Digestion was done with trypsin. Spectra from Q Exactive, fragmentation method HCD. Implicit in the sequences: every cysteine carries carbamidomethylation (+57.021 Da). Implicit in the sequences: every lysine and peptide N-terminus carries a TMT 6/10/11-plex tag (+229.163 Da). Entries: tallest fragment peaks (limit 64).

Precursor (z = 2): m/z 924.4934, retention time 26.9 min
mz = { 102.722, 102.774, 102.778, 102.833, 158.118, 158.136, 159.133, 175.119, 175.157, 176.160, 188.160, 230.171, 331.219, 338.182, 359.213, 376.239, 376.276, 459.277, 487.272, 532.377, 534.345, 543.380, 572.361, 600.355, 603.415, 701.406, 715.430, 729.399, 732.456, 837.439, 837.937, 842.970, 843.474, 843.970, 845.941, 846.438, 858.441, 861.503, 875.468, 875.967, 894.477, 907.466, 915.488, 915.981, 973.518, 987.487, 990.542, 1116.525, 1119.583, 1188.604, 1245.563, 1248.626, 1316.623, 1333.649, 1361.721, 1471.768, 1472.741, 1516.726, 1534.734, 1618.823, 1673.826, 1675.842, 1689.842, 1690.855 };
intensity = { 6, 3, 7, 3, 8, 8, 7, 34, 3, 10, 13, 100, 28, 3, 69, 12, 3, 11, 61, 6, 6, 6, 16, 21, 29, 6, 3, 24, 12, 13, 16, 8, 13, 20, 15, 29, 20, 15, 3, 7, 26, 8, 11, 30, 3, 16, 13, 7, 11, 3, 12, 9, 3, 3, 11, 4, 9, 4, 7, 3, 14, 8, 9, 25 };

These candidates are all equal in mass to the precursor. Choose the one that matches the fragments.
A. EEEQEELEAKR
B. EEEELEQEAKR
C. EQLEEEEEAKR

Option C: EQLEEEEEAKR. Series b and y, matched ions: 9 for A, 9 for B and 19 for C.

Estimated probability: 99%
Ion assignments: 175.119 (y1) | 532.377 (y2) | 603.415 (y3) | 732.456 (y4) | 861.503 (y5) | 990.542 (y6) | 1119.583 (y7) | 1248.626 (y8) | 1361.721 (y9) | 359.213 (b1) | 487.272 (b2) | 600.355 (b3) | 729.399 (b4) | 858.441 (b5) | 987.487 (b6) | 1116.525 (b7) | 1245.563 (b8) | 1316.623 (b9) | 837.439 (b10^2) | 715.430 (y4-NH3) | 973.518 (y6-NH3) | 1471.768 (y10-H2O) | 1472.741 (y10-NH3) | 331.219 (a1) | 459.277 (a2) | 572.361 (a3) | 701.406 (a4) | 915.488 (p-H2O^2) | 915.981 (p-NH3^2) | 230.171 (intact tag) | 837.937 (b10^2 isotope)